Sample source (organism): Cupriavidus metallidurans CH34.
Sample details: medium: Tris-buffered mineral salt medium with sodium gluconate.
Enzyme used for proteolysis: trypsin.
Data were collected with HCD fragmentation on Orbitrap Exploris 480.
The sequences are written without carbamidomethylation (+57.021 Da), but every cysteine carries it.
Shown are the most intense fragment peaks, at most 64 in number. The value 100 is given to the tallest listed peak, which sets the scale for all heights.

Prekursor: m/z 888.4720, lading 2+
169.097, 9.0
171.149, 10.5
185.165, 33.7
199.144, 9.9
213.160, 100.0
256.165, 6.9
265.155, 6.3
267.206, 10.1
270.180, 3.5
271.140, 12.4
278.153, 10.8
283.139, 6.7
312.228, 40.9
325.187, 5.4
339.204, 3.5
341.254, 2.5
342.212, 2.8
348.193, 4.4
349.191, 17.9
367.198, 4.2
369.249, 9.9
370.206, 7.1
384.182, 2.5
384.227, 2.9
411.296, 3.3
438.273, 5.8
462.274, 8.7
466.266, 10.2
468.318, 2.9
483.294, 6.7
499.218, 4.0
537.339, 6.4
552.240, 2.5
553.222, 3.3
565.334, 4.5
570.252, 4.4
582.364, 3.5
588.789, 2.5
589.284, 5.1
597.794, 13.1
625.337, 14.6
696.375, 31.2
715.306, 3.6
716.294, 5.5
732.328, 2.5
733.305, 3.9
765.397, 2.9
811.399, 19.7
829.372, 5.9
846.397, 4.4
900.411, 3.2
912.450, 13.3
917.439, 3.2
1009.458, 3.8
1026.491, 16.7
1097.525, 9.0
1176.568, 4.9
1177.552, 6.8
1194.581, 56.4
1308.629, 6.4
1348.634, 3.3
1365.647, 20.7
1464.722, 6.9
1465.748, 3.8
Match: VLVVGNPANTN(+0.98)AYIAMK - confident, 99%
Mods: deamidation on N11; Formula: C79H130N20O24S; Calculated mass: 1774.9288 Da; Explained intensity: 82%; Bonds covered: 14 of 16; Protein: Malate dehydrogenase (mdh, Q1LKG0); Protein positions: 127-143; Organism: Cupriavidus metallidurans; Stretches of unproven order: V1-L2, M16-K17
Identified fragments:
169.097, 9.0 [int(PA)]
171.149, 10.5 [int(VV-CO)]
185.165, 33.7 [a2+]
199.144, 9.9 [int(VV)]
213.160, 100.0 [b2+]
256.165, 6.9 [int(VVG)]
265.155, 6.3 [?]
267.206, 10.1 [?]
270.180, 3.5 [?]
271.140, 12.4 [int(VGN)]
278.153, 10.8 [y2+]
283.139, 6.7 [int(NPA)]
312.228, 40.9 [b3+]
325.187, 5.4 [?]
339.204, 3.5 [?]
341.254, 2.5 [?]
342.212, 2.8 [?]
348.193, 4.4 [int(AYI)]
349.191, 17.9 [y3+]
367.198, 4.2 [?]
369.249, 9.9 [int(LVVG)]
370.206, 7.1 [int(VVGN)]
384.182, 2.5 [?]
384.227, 2.9 [?]
411.296, 3.3 [b4+]
438.273, 5.8 [?]
462.274, 8.7 [y4+]
466.266, 10.2 [?]
468.318, 2.9 [b5+]
483.294, 6.7 [?]
499.218, 4.0 [int(PANTN(+0.98))]
537.339, 6.4 [?]
552.240, 2.5 [?]
553.222, 3.3 [?]
565.334, 4.5 [b6-NH3+]
570.252, 4.4 [int(PANTN(+0.98)A)]
582.364, 3.5 [b6+]
588.789, 2.5 [y11-H2O++]
589.284, 5.1 [y11-NH3++]
597.794, 13.1 [y11++]
625.337, 14.6 [y5+]
696.375, 31.2 [y6+]
715.306, 3.6 [?]
716.294, 5.5 [?]
732.328, 2.5 [?]
733.305, 3.9 [?]
765.397, 2.9 [?]
811.399, 19.7 [y7+]
829.372, 5.9 [?]
846.397, 4.4 [?]
900.411, 3.2 [?]
912.450, 13.3 [y8+]
917.439, 3.2 [?]
1009.458, 3.8 [y9-NH3+]
1026.491, 16.7 [y9+]
1097.525, 9.0 [y10+]
1176.568, 4.9 [y11-H2O+]
1177.552, 6.8 [y11-NH3+]
1194.581, 56.4 [y11+]
1308.629, 6.4 [y12+]
1348.634, 3.3 [?]
1365.647, 20.7 [y13+]
1464.722, 6.9 [y14+]
1465.748, 3.8 [?]